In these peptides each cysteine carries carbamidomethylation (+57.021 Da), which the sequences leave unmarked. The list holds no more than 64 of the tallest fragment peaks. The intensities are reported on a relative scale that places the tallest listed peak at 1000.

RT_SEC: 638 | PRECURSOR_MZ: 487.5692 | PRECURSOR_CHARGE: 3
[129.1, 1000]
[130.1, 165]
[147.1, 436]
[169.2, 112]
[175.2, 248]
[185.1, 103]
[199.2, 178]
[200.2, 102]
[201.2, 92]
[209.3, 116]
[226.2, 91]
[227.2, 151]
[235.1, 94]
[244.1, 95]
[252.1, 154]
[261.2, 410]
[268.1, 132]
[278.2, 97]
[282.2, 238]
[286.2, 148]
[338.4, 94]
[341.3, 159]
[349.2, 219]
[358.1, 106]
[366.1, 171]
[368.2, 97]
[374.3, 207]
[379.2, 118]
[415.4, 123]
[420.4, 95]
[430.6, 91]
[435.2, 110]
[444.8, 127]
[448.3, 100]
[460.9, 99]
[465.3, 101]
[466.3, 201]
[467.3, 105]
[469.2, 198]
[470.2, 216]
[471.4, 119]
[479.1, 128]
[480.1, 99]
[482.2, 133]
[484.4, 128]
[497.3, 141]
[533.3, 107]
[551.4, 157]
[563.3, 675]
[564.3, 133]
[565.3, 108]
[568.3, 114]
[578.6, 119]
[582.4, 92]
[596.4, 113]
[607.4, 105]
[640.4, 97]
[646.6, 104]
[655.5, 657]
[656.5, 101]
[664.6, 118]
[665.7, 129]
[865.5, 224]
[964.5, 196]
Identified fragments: y1 +K 147.1, y2 +M 278.2, y3 +T 379.2, y4 +S 466.3, y5 +P 563.3, y5^2 282.2, y8 +SSK 865.5, y9 +V 964.5, y10^2 +H 551.4, b4 497.3, y1-H2O 129.1, y2-NH3 261.2, y4-H2O 448.3, a4 469.2, a5 568.3, y5 iso1 564.3
Proposed peptide: MNNHVSSKPSTMK (0.99)
Chemical formula: C59H101N19O20S2
Intensity explained: 40%
Bonds covered: 8 of 12
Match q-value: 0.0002
Organism: Homo sapiens
Measured neutral mass: 1459.686 Da
Residues the ladder does not order: M1-N3, S6-K8

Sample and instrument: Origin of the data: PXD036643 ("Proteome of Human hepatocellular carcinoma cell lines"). The sample was taken from Homo sapiens. Proteomic profiling of nine commonly used hepatocellular carcinoma cell lines, with each cell line's digest fractionated by high-pH reversed-phase chromatography into six fractions and analysed by data-dependent LC-MS/MS. The aim is a proteome overview of the cell lines and a spectral library for DIA quantification. The runs here are the six fractions of one replicate of the HCCLM3 cell line. Enzymatic digestion was performed using trypsin. The spectra come from Q Exactive HF, and fragmentation was by HCD. MS2 resolution: low (0.5 m/z tolerance).